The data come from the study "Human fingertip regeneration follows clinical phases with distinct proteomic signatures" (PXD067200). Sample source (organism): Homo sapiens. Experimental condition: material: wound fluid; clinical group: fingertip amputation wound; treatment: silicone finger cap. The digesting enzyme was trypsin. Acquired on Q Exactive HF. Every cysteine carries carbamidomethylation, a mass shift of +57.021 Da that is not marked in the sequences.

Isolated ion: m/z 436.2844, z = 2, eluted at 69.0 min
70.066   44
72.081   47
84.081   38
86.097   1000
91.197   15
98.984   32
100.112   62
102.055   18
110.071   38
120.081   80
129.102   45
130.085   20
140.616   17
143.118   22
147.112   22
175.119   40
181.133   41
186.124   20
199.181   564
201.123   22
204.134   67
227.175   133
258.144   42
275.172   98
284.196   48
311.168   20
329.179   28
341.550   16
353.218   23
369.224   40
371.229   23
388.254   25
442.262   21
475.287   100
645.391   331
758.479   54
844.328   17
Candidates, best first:
- LLGLSLAGK (0.99)
PTMs: none
Molecular formula: C40H74N10O11
Calculated mass: 870.5539 Da
Mass error: +0.5 ppm
Intensity explained: 82%
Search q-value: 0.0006
Organism: Homo sapiens
Order taken from the database: none
Explained peaks: {"147.11": "y1", "204.13": "y2", "275.17": "y3", "388.25": "y4", "475.29": "y5", "645.39": "y7", "758.48": "y8", "227.18": "b2", "284.20": "b3", "129.10": "y1-H2O", "130.09": "y1-NH3", "186.12": "y2-H2O", "258.14": "y3-NH3", "371.23": "y4-NH3", "199.18": "a2", "201.12": "int. LS", "329.18": "int. SLAG", "84.08": "imm(K-NH3)", "86.10": "imm(L/I)"}